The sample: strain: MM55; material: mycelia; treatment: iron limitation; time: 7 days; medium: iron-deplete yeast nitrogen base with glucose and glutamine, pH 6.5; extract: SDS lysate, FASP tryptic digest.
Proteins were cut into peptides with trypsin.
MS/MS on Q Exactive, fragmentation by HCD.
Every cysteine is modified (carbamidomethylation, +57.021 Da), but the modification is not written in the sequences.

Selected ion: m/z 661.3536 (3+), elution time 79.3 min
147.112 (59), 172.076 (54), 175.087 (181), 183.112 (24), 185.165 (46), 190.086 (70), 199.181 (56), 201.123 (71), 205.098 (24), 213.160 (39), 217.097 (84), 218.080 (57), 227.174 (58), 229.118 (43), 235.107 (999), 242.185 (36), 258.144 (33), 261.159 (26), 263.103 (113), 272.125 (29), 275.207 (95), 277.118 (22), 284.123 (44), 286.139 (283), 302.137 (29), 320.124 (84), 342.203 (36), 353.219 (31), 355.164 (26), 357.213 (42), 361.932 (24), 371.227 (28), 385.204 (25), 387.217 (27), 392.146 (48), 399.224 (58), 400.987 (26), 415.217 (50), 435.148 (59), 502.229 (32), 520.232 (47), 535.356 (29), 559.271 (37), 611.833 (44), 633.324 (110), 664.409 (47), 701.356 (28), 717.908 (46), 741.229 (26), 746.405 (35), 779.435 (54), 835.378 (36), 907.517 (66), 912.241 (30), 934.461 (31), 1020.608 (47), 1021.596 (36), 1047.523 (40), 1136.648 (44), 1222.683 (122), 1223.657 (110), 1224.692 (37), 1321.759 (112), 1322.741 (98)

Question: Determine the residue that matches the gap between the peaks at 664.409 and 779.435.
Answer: A residue mass of 115.027, that of aspartate (D), matches the observed gap of 115.026.

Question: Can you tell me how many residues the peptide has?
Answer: 17 residues long.

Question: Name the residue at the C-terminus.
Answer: Lysine (K)

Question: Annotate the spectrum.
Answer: 147.112 (y1); 275.207 (y2); 535.356 (y4); 664.409 (y5); 779.435 (y6); 907.517 (y7); 1020.608 (y8); 1222.683 (y10); 611.833 (y10^2+); 1321.759 (y11); 717.908 (y12^2+); 263.103 (b2); 320.124 (b3); 435.148 (b4); 235.107 (a2); 185.165 (int IV-CO); 199.181 (int LI-CO); 201.123 (int DL-CO); 205.098 (int FG); 213.160 (int IV); 227.174 (int LI); 229.118 (int DL); 242.185 (int IK); 261.159 (int FI); 277.118 (int EF); 284.123 (int VSD-H2O); 286.139 (int GDL); 302.137 (int VSD); 342.203 (int DLI); 357.213 (int DIK); 392.146 (int DEF); 399.224 (int GDLI); 415.217 (int IVSD)

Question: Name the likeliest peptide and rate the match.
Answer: DFGDLIVSDIKDEFIKK
Estimated confidence: almost certain, 99%

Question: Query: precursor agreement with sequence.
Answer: That is an error of -0.9 ppm, since the calculated m/z is 661.3542.

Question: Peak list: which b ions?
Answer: b2, b3 and b4.